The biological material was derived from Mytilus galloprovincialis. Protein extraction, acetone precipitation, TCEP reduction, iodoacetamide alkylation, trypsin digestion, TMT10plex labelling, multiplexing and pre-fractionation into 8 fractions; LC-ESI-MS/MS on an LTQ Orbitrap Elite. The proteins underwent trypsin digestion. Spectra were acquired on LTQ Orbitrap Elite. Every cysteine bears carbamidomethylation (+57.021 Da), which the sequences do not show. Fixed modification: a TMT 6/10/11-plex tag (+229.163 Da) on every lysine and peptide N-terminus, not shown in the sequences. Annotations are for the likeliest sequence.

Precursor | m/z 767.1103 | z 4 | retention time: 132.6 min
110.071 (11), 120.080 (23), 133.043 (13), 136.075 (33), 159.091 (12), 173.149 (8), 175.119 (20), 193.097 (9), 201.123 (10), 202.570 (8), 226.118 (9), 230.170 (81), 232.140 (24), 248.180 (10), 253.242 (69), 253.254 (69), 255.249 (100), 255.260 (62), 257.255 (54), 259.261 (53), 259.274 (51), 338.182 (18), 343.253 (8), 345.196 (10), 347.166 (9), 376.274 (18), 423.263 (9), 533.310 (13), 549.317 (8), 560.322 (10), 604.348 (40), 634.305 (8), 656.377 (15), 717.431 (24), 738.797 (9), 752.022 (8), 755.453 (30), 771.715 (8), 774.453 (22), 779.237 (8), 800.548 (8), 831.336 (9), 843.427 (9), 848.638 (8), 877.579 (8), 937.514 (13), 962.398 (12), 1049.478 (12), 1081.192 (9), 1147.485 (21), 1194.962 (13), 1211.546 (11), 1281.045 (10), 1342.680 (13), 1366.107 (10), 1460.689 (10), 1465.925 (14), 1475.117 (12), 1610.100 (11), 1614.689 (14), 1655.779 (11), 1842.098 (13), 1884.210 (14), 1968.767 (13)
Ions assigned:
175.119	y1
232.140	y2
347.166	y3
962.398	y8
1147.485	y10
533.310	b3
604.348	b4
717.431	b5
774.453	b6
937.514	b7
831.336	y7-17
120.080	imm. F
133.043	imm. C(cam)
136.075	imm. Y
230.170	whole tag
Peptide: TTTAIGYTCSCLGGFVGQNCNQVDGR (90%)
Monoisotopic mass: 3064.4004 Da; Intensity explained: 28%; Bond coverage: 10 of 25; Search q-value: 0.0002; Order not fixed by the main ion series: T1-T3, T8-V16, G17-Q18, N19-V23